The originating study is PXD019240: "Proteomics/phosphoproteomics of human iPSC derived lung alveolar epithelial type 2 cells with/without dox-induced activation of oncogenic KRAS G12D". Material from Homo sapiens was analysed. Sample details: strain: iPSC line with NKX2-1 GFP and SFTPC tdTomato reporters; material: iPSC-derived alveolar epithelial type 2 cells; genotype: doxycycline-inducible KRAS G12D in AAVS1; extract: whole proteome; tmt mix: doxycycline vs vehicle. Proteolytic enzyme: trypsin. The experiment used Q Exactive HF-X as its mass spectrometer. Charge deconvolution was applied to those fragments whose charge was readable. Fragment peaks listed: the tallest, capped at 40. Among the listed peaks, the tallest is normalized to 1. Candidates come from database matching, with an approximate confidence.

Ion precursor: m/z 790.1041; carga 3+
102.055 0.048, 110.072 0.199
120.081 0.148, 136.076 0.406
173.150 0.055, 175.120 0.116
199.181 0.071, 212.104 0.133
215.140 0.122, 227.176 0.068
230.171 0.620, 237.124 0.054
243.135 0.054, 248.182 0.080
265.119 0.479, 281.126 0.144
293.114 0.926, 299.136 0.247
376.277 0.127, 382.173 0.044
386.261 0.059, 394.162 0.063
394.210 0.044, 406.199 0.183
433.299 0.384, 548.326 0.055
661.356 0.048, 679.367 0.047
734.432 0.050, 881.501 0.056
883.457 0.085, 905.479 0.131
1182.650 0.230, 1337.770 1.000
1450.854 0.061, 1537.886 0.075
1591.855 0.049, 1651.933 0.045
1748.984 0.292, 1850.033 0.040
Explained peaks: 376.277 y1; 433.299 y2; 548.326 y3; 679.367 y4; 883.457 y6; 1337.770 y8; 1450.854 y9; 1537.886 y10; 1651.933 y11; 1748.984 y12; 1850.033 y13; 293.114 b2; 406.199 b3; 661.356 y4-H2O; 734.432 b11-H2O++; 265.119 a2; 199.181 int IL-CO; 212.104 int PN; 215.140 int LT; 227.176 int IL; 243.135 int EI; 281.126 int PNS-H2O; 299.136 int PNS; 905.479 int PK[TMT6plex]GFMD; 102.055 imm(E); 120.081 imm(F); 136.076 imm(Y); 230.171 intact tag
Best hit: YEILTPNSIPK[TMT6plex]GFMDGK[TMT6plex] (high)
Modifications: a TMT 6/10/11-plex tag on K11 and a TMT 6/10/11-plex tag on K17; Chemical formula: C103[13C]8H176N22[15N]2O30S; Monoisotopic mass: 2367.2914 Da; Error: -0.4 ppm; Intensity explained: 85%; Bonds covered: 13 of 16; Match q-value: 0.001; Protein match: Myosin-9 (MYH9, P35579); Taxon: Homo sapiens; Residues whose order the peaks leave open: Y1-E2, P10-K11, G12-F13